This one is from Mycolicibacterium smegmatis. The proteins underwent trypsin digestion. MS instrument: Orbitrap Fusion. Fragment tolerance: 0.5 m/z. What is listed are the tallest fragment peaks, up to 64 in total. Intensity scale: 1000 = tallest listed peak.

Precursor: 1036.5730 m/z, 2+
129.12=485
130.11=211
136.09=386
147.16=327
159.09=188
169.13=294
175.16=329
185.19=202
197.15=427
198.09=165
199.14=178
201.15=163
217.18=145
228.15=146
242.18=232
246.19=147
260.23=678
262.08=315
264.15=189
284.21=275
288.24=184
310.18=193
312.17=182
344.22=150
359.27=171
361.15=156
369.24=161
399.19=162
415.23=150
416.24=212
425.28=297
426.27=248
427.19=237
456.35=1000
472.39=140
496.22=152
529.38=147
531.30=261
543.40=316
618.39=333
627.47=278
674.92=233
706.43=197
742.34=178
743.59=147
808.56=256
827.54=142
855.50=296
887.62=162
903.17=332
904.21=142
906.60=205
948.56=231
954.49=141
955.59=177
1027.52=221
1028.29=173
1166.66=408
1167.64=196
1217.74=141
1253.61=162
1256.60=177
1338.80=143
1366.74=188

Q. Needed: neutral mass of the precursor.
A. It is 2071.131 Da, since (m/z − 1.00728) × 2 gives that value.

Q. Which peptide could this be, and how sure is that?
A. ASGAEIGRIPVDSIYSPVLK (very strong, 99%)

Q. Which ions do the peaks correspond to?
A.
y1-H2O 129.12
imm. Y 136.09
y1 147.16
b2 159.09
y2-H2O 242.18
y2 260.23
y3 359.27
b5 416.24
y4 456.35
b6 529.38
y5 543.40
b13^2 627.47
y6 706.43
b8 742.34
a9 827.54
b9 855.50
y8 906.60
p-H2O^2 1027.52
b12 1166.66
b12 isotope 1167.64
y11 1217.74
b13 1253.61
a14 1338.80
b14 1366.74

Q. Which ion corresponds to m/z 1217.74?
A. At m/z 1217.74: y11, corresponding to the last 11 residues (PVDSIYSPVLK), charge 1+.